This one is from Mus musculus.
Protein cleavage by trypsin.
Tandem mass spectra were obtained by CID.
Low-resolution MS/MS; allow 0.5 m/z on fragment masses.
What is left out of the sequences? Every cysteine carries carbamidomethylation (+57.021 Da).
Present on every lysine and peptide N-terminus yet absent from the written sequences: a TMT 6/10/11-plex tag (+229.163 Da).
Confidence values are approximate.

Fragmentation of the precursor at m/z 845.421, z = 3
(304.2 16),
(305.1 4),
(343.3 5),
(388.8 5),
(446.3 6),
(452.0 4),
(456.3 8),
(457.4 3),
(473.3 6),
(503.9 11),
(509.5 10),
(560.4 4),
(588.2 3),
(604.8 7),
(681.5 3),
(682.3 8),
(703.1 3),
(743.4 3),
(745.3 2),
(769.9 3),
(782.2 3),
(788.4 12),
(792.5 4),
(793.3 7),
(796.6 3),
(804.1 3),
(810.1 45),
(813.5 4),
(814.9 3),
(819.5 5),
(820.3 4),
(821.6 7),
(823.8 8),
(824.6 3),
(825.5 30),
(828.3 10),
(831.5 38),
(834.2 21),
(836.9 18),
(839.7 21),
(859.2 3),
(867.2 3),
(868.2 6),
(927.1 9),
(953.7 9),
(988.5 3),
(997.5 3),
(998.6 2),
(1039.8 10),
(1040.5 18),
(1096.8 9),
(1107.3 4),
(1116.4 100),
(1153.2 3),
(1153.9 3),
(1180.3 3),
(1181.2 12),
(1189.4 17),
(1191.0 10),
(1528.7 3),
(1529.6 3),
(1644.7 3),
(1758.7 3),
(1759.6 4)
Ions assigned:
304.2	y2 +ER
388.8	y4^2 +KD
446.3	y5^2 +D
503.9	y6^2 +D
604.8	y8^2 +SD
834.2	y12^2
927.1	y14^2 +GE
1039.8	y16^2 +PE
1096.8	y17^2 +L
343.3	b1 +L
456.3	b2 +L
682.3	b4 +PE
997.5	b7 +GEE
1528.7	b12
1758.7	b14 +DD
1116.4	b16^2 +KD
988.5	y6-H2O
813.5	b13-H2O^2
839.7	prec-H2O^3
457.4	b2+i
1529.6	b12+i
1759.6	b14+i
Proposed sequence: LLPEGEETVESDDDKDER [almost certain]
Formula: C100[13C]8H174N24[15N]2O43
Intensity explained: 43%
Backbone bonds with an ion: 10 of 17
From protein: UPF0690 protein C1orf52 homolog (Q9CWU4)
Protein positions: 146-163
Precursor neutral mass: 2533.241 Da
Order not fixed by the main ion series: P3-E4, G5-E6, T8-E10, S11-D12, K15-D16, E17-R18